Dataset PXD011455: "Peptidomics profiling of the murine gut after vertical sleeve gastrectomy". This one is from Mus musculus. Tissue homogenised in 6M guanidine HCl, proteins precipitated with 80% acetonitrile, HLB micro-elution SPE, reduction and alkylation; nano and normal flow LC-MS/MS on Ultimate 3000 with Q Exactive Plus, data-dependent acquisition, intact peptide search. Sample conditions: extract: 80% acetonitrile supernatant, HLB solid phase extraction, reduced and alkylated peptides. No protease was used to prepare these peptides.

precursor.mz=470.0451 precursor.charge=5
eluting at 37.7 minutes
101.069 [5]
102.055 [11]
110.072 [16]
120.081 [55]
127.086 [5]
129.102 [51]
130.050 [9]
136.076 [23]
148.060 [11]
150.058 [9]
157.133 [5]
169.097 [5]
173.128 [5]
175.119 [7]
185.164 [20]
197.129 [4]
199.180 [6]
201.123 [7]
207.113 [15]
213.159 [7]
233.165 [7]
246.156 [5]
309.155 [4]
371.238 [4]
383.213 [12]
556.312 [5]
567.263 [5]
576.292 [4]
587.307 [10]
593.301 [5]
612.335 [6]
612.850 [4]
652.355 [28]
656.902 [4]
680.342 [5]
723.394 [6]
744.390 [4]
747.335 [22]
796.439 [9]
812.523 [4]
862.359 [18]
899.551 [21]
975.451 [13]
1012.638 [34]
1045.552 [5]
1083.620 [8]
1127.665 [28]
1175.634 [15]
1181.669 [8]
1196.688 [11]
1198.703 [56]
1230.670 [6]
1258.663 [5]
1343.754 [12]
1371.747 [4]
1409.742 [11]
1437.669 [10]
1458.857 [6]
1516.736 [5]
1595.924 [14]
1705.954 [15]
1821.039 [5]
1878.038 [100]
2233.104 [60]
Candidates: {"IGKDRPNKPAFFIDC[Carbamidomethyl]GFHAR": 0.99}
PTMs: carbamidomethylation on C15
Precursor mass error: +1.7 ppm
Share of listed intensity explained: 28%
From protein: Carboxypeptidase B (Cpb1, B2RS76)
Peak assignments:
| m/z | ion |
|---|---|
| 110.072 | imm. H |
| 120.081 | imm. F |
| 175.119 | y1 |
| 246.156 | y2 |
| 383.213 | y3 |
| 587.307 | y5 |
| 612.850 | b11 2+ |
| 747.335 | y6 |
| 862.359 | y7 |
| 975.451 | y8 |
| 1343.754 | a12 |
| 1371.747 | b12 |
| 1437.669 | y12 |
| 2233.104 | y19 |